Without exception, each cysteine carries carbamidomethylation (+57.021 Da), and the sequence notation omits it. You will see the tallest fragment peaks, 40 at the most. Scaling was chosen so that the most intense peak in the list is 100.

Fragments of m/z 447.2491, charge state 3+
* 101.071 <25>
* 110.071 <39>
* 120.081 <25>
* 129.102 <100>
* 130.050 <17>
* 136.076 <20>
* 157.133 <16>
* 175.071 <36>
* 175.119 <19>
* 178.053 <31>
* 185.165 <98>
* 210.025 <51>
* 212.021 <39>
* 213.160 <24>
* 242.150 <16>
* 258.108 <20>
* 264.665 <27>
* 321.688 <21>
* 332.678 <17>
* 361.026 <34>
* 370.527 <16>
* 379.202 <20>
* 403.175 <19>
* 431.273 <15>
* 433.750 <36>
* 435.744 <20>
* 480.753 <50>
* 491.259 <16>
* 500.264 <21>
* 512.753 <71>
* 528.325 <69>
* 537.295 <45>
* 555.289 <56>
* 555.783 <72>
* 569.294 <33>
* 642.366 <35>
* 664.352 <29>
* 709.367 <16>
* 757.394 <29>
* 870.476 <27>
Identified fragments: immonium Q (101.07), y1 (175.12), a2 (185.17), b2 (213.16), internal LQ (242.15), internal QE (258.11), y5^2+ (264.67), y6^2+ (321.69), y7^2+ (379.20), y4 (431.27), y8^2+ (435.74), y9-18^2+ (491.26), y9^2+ (500.26), y5 (528.33), y10-18^2+ (555.29), y10-17^2+ (555.78), y6 (642.37), y7 (757.39), y8 (870.48)
Interpretation: VLQELDNPGAKR
Assignment confidence: very strong
Close rivals: none
PTMs: none
Theoretical neutral mass: 1338.7256 Da
Precursor error: -0.1 ppm
Explained intensity: 46%
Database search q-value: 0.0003
Organism: Homo sapiens
Neutral mass: 1338.725 Da
Residues the ladder does not order: V1-L2, G9-K11

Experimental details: Source species: Homo sapiens. Conditions of this sample: material: prefrontal cortex, sarkosyl-insoluble filament extract; clinical group: FTLD-TDP type C; extract: sarkosyl-insoluble, chymotrypsin digest; fraction: 2. The digesting enzyme was chymotrypsin. MS/MS on Q Exactive Plus, fragmentation by HCD.